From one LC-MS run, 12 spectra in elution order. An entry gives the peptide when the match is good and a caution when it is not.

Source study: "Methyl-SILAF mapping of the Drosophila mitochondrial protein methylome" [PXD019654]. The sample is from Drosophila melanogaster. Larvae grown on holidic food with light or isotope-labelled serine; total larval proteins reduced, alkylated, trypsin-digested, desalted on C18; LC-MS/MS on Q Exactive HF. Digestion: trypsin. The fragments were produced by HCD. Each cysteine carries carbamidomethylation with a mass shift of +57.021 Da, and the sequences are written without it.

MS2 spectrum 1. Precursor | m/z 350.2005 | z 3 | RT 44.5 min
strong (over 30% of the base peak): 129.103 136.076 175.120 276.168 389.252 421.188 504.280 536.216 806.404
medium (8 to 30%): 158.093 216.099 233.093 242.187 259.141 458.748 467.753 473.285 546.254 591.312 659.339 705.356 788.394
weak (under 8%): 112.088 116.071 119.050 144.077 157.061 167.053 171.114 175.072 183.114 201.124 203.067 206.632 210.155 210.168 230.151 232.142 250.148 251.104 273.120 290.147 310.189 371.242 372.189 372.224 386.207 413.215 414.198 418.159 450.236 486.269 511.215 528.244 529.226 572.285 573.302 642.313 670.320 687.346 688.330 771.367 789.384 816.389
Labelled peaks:
112.088 → R-NH3 immonium
158.093 → y1-NH3+
175.072 → internal-SD-CO
175.120 → y1+
203.067 → internal-SD
216.099 → internal-TN
230.151 → internal-KT
242.187 → b2+
259.141 → y2-NH3+
276.168 → y2+
371.242 → y3-H2O+
372.224 → y3-NH3+
389.252 → y3+
418.159 → internal-TNSD
458.748 → y8-H2O++
467.753 → y8++
486.269 → y4-H2O+
504.280 → y4+
573.302 → y5-H2O+
591.312 → y5+
642.313 → b6-NH3+
659.339 → b6+
687.346 → y6-H2O+
688.330 → y6-NH3+
705.356 → y6+
788.394 → y7-H2O+
789.384 → y7-NH3+
806.404 → y7+
Hits: {"IKTNSDLTR selected as M+1": 0.99}
Molecular formula: C43H78N14O16
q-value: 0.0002

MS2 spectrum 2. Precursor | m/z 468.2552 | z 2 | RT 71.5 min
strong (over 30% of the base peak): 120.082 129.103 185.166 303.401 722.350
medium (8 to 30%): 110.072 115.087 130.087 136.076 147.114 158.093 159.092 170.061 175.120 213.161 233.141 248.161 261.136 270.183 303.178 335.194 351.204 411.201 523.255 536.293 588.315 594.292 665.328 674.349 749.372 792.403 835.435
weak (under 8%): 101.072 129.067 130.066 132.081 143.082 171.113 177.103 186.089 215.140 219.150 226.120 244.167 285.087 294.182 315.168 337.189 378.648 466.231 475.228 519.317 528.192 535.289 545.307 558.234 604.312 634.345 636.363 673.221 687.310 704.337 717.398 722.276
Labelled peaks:
101.072 → internal-GA-CO
115.087 → internal-AA-CO
120.082 → F immonium
129.067 → internal-GA
129.103 → y1-H2O+
130.087 → y1-NH3+
143.082 → internal-AA
147.114 → y1+
171.113 → internal-LG
185.166 → a2+
213.161 → b2+
270.183 → b3+
294.182 → y2+
351.204 → y3+
466.231 → y4+
523.255 → y5+
594.292 → y6+
665.328 → y7+
704.337 → y8-H2O+
722.350 → y8+
835.435 → y9+
Hits: {"VLGAAGDGFK selected as M+1": 0.99}
Molecular formula: C42H67N11O13
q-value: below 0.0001

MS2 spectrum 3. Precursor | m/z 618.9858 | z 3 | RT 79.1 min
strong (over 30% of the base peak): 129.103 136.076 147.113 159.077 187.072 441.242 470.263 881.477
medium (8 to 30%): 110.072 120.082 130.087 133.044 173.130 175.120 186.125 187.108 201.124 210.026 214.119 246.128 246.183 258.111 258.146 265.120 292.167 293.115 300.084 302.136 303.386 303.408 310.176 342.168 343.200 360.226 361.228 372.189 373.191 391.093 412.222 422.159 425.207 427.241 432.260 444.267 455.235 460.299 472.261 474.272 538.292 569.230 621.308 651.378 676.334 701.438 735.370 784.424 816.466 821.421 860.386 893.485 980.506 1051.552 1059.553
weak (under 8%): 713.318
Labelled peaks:
120.082 → F immonium
129.103 → y1-H2O+
130.087 → y1-NH3+
136.076 → Y immonium
147.113 → y1+
187.108 → y3++
258.146 → y2-H2O+
292.167 → b2+
412.222 → internal-PGKE
422.159 → internal-EYE
441.242 → y8++
470.263 → y4+
569.230 → internal-EYEF
713.318 → b5+
784.424 → y7+
860.386 → b6+
881.477 → y8+
Hits: {"YKEYEFIPGKEPPEK selected as M+1": 0.99}
Molecular formula: C88H128N18O26
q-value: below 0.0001

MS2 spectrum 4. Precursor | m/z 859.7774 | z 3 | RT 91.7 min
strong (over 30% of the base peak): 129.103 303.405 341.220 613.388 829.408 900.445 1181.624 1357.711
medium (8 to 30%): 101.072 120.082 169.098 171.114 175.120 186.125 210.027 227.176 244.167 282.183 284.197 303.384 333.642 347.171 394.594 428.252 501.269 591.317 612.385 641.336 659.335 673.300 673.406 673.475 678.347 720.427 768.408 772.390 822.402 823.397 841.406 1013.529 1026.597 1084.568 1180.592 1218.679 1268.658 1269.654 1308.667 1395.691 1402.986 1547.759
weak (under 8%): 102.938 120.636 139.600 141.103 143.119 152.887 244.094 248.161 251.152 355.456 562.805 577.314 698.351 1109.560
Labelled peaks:
101.072 → Q immonium
120.082 → F immonium
129.103 → y1-H2O+
171.114 → y3++
244.167 → y2+
282.183 → internal-PAI
341.220 → y3+
347.171 → internal-FAQ
428.252 → y4+
591.317 → y13++
698.351 → b12++
772.390 → y8+
829.408 → y9+
900.445 → y10+
1013.529 → y11+
1084.568 → y12+
1109.560 → b9+
1180.592 → b10+
1181.624 → y13+
1268.658 → y14+
1269.654 → y14+ isotope
1308.667 → b11+
1395.691 → b12+
Hits: {"KVKDTFQDFAQSPAIAGGAESSPPK selected as M+1": 0.99}
Molecular formula: C114H178N30O38
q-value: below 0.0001

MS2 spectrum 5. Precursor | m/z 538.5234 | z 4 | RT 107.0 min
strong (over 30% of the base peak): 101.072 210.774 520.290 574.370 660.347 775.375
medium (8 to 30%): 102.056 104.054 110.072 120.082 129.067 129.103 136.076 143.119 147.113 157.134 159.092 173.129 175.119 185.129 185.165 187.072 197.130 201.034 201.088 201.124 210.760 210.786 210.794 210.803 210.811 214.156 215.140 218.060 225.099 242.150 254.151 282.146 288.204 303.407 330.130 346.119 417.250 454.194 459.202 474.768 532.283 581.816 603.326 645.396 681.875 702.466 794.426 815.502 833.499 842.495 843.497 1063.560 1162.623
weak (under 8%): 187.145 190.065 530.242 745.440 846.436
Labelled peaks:
101.072 → Q immonium
102.056 → E immonium
104.054 → M immonium
175.119 → y1+
190.065 → a2+
218.060 → b2+
330.130 → internal-AEE
346.119 → b3+
417.250 → y7++
459.202 → b4+
474.768 → y8++
530.242 → b5+
532.283 → y9++
574.370 → y5+
581.816 → y10++
681.875 → y12++
702.466 → y6+
815.502 → y7-H2O+
833.499 → y7+
846.436 → y15++
1063.560 → y9+
1162.623 → y10+
Hits: {"GCQIAEESLVDDMKGKLTR selected as M+1": 0.99}
Molecular formula: C88H152N26O32S2
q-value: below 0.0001

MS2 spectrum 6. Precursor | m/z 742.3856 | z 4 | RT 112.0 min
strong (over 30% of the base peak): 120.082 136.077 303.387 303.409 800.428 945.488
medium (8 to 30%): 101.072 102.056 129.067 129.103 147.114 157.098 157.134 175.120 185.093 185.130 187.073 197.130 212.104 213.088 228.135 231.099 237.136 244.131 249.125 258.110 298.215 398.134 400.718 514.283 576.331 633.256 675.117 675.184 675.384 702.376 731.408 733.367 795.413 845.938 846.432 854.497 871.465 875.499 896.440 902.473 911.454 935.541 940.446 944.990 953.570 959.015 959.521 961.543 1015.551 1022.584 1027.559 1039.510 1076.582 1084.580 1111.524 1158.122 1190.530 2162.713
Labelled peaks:
101.072 → a2+
102.056 → E immonium
129.067 → b2+
129.103 → y1-H2O+
136.077 → Y immonium
147.114 → y1+
258.110 → b3+
576.331 → y10++
633.256 → b6-H2O+
702.376 → y12++
795.413 → y14++
845.938 → y15++
846.432 → y15++ isotope
902.473 → y16++
959.015 → y17++
959.521 → y17++ isotope
1015.551 → y18++
1158.122 → y21++
Hits: {"GAETEYPSTLILTADHDDRVSPLHSLK selected as M+1": 0.90}
Molecular formula: C129H205N35O45
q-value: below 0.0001

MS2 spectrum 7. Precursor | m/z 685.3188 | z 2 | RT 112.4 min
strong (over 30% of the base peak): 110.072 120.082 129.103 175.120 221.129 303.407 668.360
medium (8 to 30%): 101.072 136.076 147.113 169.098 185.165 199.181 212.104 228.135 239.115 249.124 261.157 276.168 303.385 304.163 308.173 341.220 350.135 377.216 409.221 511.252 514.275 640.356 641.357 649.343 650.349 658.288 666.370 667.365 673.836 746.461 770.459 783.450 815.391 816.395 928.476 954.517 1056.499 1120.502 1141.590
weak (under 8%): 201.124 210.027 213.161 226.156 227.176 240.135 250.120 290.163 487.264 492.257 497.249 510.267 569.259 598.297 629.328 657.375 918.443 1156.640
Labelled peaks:
120.082 → F immonium
129.103 → y1-H2O+
136.076 → Y immonium
147.113 → y1+
221.129 → a2+
249.124 → b2+
261.157 → y2+
350.135 → internal-FSD
511.252 → y4+
658.288 → y5+
918.443 → y7+
1056.499 → y9-CH4SO+
1120.502 → y9+
Hits: {"TFSDFLM[+15.9949]SYNK selected as M+1": 0.75}

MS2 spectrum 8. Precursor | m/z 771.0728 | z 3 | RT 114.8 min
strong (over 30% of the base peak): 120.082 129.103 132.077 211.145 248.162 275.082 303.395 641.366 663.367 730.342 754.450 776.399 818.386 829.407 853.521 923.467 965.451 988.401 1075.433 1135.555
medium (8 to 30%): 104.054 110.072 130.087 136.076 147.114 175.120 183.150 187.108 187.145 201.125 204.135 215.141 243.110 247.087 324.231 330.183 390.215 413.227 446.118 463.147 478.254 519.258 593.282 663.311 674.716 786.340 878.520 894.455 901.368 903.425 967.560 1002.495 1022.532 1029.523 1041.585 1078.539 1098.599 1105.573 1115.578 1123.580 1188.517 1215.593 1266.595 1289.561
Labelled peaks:
110.072 → H immonium
129.103 → y1-H2O+
130.087 → y1-NH3+
147.114 → y1+
248.162 → y2+
478.254 → y4+
593.282 → y5+
641.366 → b5+
730.342 → y6+
754.450 → b6+
829.407 → y7+
853.521 → b7+
967.560 → b8+
1029.523 → y9+
1215.593 → y11+
Hits: {"RELIEIVNQGESIVHDTETK selected as M+1": 0.98}
Molecular formula: C98H164N28O36
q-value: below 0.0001

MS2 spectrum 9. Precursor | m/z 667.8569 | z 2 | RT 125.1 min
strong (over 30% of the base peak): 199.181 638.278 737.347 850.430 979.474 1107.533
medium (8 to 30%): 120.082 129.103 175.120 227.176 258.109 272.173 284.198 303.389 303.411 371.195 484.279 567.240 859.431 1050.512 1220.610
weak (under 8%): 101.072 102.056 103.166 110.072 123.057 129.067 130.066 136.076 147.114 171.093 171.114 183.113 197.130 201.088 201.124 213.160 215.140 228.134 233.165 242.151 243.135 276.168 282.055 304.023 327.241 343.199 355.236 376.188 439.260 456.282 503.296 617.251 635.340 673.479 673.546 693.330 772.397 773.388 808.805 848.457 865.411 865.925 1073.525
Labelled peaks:
101.072 → internal-GA-CO
102.056 → E immonium
129.067 → internal-GA
171.114 → internal-LG
175.120 → y1+
199.181 → a2+
201.088 → internal-AE
213.160 → internal-IV
215.140 → internal-EI-CO
227.176 → b2+
242.151 → internal-LGA
243.135 → internal-EI
258.109 → internal-GAE
276.168 → y2+
284.198 → b3+
327.241 → a4+
355.236 → b4+
371.195 → internal-LGAE
456.282 → a5+
484.279 → b5+
567.240 → y4+
638.278 → y5+
737.347 → y6+
850.430 → y7+
979.474 → y8+
1050.512 → y9+
1107.533 → y10+
1220.610 → y11+
Hits: {"LLGAEIVACMTR selected as M+1": 0.99}
Molecular formula: C56H100N16O17S2
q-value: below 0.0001

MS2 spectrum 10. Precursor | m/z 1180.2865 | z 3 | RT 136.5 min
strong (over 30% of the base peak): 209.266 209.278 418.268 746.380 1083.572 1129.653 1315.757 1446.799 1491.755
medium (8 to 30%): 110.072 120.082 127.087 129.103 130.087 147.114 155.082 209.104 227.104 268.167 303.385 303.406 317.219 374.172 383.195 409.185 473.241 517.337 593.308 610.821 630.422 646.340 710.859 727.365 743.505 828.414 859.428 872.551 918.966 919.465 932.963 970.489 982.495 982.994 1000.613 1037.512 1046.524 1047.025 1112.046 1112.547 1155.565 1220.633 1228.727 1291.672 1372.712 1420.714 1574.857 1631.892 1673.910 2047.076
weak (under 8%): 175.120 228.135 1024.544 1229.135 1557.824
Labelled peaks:
110.072 → H immonium
120.082 → F immonium
127.087 → a2+
129.103 → y1-H2O+
130.087 → y1-NH3+
147.114 → y1+
155.082 → b2+
209.104 → internal-HA
227.104 → internal-PE
228.135 → internal-VQ
268.167 → b3+
317.219 → y3+
374.172 → internal-PEF
383.195 → b4+
409.185 → internal-HAEA
418.268 → y4+
473.241 → internal-PEFV
517.337 → y5+
610.821 → b12++
630.422 → y6+
646.340 → b13++
710.859 → b14++
727.365 → b7+
743.505 → y7+
746.380 → b15++
828.414 → b8+
859.428 → b17++
872.551 → y8+
932.963 → b18++
970.489 → b10+
982.495 → b19++
982.994 → b19++ isotope
1000.613 → y9+
1037.512 → b20-H2O++
1046.524 → b20++
1047.025 → b20++ isotope
1083.572 → b11+
1112.046 → b21++
1112.547 → b21++ isotope
1129.653 → y10+
1155.565 → b22++
1220.633 → b12+
1228.727 → y11+
1291.672 → b13+
1315.757 → y12+
1420.714 → b14+
1446.799 → y13+
1491.755 → b15+
1557.824 → y14-NH3+
1574.857 → y14+
1673.910 → y15+
2047.076 → y18+
Hits: {"GPIDTDKTAAIHAEAPEFVQMSVEQEILVTGIK selected as M+1": 0.99}
Molecular formula: C156H253N39O52S
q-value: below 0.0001

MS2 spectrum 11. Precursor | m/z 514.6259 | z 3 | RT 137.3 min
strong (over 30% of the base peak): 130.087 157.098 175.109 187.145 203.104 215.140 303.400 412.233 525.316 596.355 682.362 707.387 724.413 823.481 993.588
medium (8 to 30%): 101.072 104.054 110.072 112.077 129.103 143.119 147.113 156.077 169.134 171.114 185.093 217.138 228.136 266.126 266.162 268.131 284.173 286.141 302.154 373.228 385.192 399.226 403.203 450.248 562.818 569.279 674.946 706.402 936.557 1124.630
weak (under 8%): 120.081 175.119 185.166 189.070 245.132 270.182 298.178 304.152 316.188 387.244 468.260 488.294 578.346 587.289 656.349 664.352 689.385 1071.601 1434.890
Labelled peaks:
101.072 → Q immonium
104.054 → M immonium
110.072 → H immonium
129.103 → y1-H2O+
130.087 → y1-NH3+
143.119 → internal-GL-CO
147.113 → y1+
171.114 → internal-GL
175.109 → a2+
185.093 → b2-H2O+
187.145 → internal-TL-CO
189.070 → internal-MG
203.104 → b2+
215.140 → internal-TL
217.138 → internal-LM-CO
228.136 → internal-VQ
245.132 → internal-LM
266.126 → internal-GAH
266.162 → y2-H2O+
270.182 → internal-GLV
284.173 → y2+
286.141 → b3-H2O+
298.178 → internal-TTL-H2O
302.154 → internal-LMG
304.152 → b3+
316.188 → internal-TTL
399.226 → b4-H2O+
403.203 → internal-TLMG
412.233 → y4+
525.316 → y5+
562.818 → y11++
587.289 → b6-H2O+
596.355 → y6+
707.387 → y7-NH3+
724.413 → y7+
823.481 → y8+
993.588 → y10+
1124.630 → y11+
Hits: {"TTTLMGLVQALGAHK selected as M+1": 0.99}
Molecular formula: C67H117N19O20S
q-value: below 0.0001

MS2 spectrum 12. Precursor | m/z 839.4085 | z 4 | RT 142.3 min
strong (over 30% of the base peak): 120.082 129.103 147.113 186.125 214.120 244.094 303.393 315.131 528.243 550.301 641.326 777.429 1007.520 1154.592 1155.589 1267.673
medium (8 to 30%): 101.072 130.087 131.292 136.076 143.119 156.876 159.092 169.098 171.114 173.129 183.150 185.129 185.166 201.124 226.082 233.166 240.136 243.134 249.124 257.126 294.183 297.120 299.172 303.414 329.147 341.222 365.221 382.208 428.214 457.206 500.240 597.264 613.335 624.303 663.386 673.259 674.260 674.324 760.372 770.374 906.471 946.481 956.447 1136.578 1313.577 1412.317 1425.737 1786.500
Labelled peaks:
101.072 → Q immonium
120.082 → F immonium
129.103 → y1-H2O+
130.087 → y1-NH3+
143.119 → internal-GL-CO
147.113 → y1+
159.092 → W immonium
171.114 → internal-GL
173.129 → internal-LS-CO
185.129 → internal-AI
186.125 → a2+
201.124 → internal-LS
214.120 → b2+
243.134 → internal-IE
244.094 → internal-DQ
249.124 → internal-FT
257.126 → internal-GQA
294.183 → y2+
299.172 → internal-IGQ
315.131 → internal-DQA
329.147 → b3+
365.221 → y3+
428.214 → internal-DQAI
457.206 → b4+
528.243 → b5+
550.301 → y5+
613.335 → a6+
624.303 → b6-NH3+
641.326 → b6+
663.386 → y6+
770.374 → b7+
777.429 → y7+
906.471 → y8+
956.447 → b8+
1007.520 → y9+
1136.578 → y10-H2O+
1154.592 → y10+
1155.589 → y10+ isotope
1267.673 → y11+
1313.577 → b11+
1425.737 → y13+
Hits: {"NVDQAIEWNNEVEQ[+0.9840]GLSSAIFTENIGQAFK selected as M+2": 0.35, "NVDQAIEWNN[+0.9840]EVEQGLSSAIFTENIGQAFK selected as M+2": 0.20, "NVDQAIEWNNEVEQGLSSAIFTENIGQAFK selected as M+3": 0.15, "NVDQAIEWN[+0.9840]NEVEQGLSSAIFTENIGQAFK selected as M+2": 0.15}